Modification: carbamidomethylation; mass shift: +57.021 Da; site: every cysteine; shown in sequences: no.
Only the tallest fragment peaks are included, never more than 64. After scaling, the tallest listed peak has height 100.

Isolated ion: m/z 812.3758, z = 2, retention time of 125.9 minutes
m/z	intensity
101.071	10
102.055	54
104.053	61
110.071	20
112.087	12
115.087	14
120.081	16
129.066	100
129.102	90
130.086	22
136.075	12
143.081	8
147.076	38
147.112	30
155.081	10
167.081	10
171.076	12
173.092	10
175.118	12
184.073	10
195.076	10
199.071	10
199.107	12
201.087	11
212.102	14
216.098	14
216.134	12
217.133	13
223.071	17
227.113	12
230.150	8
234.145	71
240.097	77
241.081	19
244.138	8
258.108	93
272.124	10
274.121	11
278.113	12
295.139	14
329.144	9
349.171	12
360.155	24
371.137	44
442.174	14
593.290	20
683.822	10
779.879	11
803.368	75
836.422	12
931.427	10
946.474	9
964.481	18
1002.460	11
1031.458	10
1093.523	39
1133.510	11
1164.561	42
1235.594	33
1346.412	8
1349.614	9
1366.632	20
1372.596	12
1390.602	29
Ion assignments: immonium Q at 101.07 | a1 at 102.06 | immonium M at 104.05 | immonium R-NH3 at 112.09 | internal AA-CO at 115.09 | immonium F at 120.08 | y1-H2O at 129.10 | y1-NH3 at 130.09 | internal AA at 143.08 | y1 at 147.11 | internal AE-CO at 173.09 | internal AE at 201.09 | internal QS at 216.10 | y2-H2O at 216.13 | y2 at 234.15 | b2-H2O at 240.10 | b2-NH3 at 241.08 | internal SR at 244.14 | b2 at 258.11 | internal AAE at 272.12 | internal MAA at 274.12 | internal AEQ at 329.14 | y3 at 349.17 | internal PFD at 360.16 | b3-H2O at 371.14 | b4-H2O at 442.17 | y5 at 593.29 | y12^2+ at 683.82 | p-H2O^2+ at 803.37 | y7 at 836.42 | y8-H2O at 946.47 | y8 at 964.48 | b9 at 1031.46 | y9 at 1093.52 | y10 at 1164.56 | y11 at 1235.59 | y12-NH3 at 1349.61 | y12 at 1366.63 | b12-H2O at 1372.60 | b12 at 1390.60
Call: EQMAAEQSRPFDSK
Est. probability: 0.99
Other candidates: none
Formula: C67H106N20O25S; Calculated mass: 1622.7359 Da; Bonds covered: 10 of 13; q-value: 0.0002; Residues the ladder does not order: E1-Q2, S8-R9, P10-F11

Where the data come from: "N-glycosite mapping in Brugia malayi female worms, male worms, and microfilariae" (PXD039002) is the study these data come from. This sample is of Brugia malayi origin. Experimental condition: material: whole worms; time: adult male; treatment: PNGase F deglycosylation in 18O water; extract: total tryptic peptides (no enrichment). Protease: trypsin. Which instrument? Q Exactive.